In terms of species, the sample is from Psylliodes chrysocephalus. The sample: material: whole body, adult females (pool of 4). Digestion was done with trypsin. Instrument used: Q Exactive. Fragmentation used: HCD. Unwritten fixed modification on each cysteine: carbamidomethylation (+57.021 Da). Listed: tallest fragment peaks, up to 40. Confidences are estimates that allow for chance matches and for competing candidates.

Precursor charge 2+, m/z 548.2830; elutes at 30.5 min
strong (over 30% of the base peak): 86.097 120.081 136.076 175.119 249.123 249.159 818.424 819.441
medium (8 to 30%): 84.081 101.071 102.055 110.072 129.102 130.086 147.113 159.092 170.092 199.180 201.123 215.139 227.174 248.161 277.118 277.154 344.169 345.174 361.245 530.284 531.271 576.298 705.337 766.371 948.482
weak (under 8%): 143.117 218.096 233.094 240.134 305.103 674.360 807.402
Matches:
* FEDETLITK - confident
PTMs: none
Molecular formula: C49H78N10O18
Calculated monoisotopic mass: 1094.5496 Da
Error: +1.7 ppm
Matched intensity: 50%
Cleavages seen: 5 of 8
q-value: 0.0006
From protein: alpha-glucosidase (PSYICH_LOCUS11555, A0A9P0GIR8)
Residues: 321-329
Protein's organism: Psylliodes chrysocephalus
Measured neutral mass: 1094.551 Da
Ion assignments:
Imm-F	120.081
Imm-L/I	86.097
a2+	249.123
y7+	819.441
y1-H2O+	129.102
y1+	147.113
int LI-CO	199.180
b2+	277.118
y2+	248.161
Imm-K-NH3	84.081
y8+	948.482
y3+	361.245
int LI	227.174
int TL	215.139
y1-NH3+	130.086
Imm-E	102.055